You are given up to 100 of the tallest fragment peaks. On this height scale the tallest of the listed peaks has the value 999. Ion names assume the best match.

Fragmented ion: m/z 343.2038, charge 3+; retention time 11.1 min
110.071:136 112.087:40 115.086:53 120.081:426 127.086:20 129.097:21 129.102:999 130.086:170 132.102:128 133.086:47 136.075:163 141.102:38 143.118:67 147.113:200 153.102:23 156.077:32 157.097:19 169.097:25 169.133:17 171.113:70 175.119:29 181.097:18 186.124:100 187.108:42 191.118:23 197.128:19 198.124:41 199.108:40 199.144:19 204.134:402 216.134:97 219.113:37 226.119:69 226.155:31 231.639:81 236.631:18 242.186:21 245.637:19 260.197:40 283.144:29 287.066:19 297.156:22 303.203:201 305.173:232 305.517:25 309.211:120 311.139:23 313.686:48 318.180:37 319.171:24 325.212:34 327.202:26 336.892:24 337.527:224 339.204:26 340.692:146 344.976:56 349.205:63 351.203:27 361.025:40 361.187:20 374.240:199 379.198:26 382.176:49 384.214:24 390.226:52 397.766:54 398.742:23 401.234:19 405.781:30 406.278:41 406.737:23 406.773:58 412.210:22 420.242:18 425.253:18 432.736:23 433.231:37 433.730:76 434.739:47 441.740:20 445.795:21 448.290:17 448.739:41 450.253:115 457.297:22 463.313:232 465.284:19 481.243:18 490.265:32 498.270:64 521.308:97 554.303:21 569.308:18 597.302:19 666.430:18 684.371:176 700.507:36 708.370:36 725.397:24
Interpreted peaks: y1-H2O at 129.102 | imm(F) at 120.081 | y2 at 204.134 | prec-NH3^3+ at 337.527 | y3 at 303.203 | y1 at 147.113 | y4 at 374.240 | y6 at 684.371 | y1-NH3 at 130.086 | imm(Y) at 136.075 | y8^2+ at 450.253 | y2-H2O at 186.124 | b2 at 216.134 | y5 at 521.308 | int. YFA at 382.176 | y2-NH3 at 187.108 | b2-H2O at 198.124 | b2-NH3 at 199.108 | int. FAV at 318.180 | b6-NH3 at 708.370 | b4-NH3 at 490.265 | b3-NH3 at 327.202 | int. SKY at 379.198 | b6 at 725.397 | b5-NH3^2+ at 319.171 | y7^2+ at 406.737 | b8-NH3^2+ at 432.736 | y8-NH3^2+ at 441.740 | int. SKY-H2O at 361.187 | b4-NH3^2+ at 245.637 | int. YFAV at 481.243
Interpretation: KSKYFAVGK (confidence 99%)
Modified residues: none
Calculated monoisotopic mass: 1026.5862 Da
Precursor mass error: +3.3 ppm
Backbone bonds with an ion: 8 of 8
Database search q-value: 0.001
Protein: Methionine synthase (MTR, Q99707)
Protein positions: 1224-1232
Protein's organism: Homo sapiens
Observed mass: 1026.590 Da

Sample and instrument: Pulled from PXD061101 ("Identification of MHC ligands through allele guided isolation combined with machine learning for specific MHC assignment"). Taxonomy: Homo sapiens. The study tests how the acetonitrile concentration used to elute MHC class I ligands from C18 cartridges changes which ligands are recovered, including modified peptides and allele-specific ligands. Immunoprecipitated MHC eluates from one cell line lysate were split and eluted with 5%, 20%, 35%, 50% acetonitrile or a sequential mix. The data also support a new MHC class I ligand prediction algorithm. Sample details: strain: LP-1; material: cell line MHC class I immunopeptides; extract: sequential acetonitrile elution (mix). No digest: the peptides were measured without adding a protease. The measurements used Q Exactive as the mass spectrometer and HCD for fragmentation.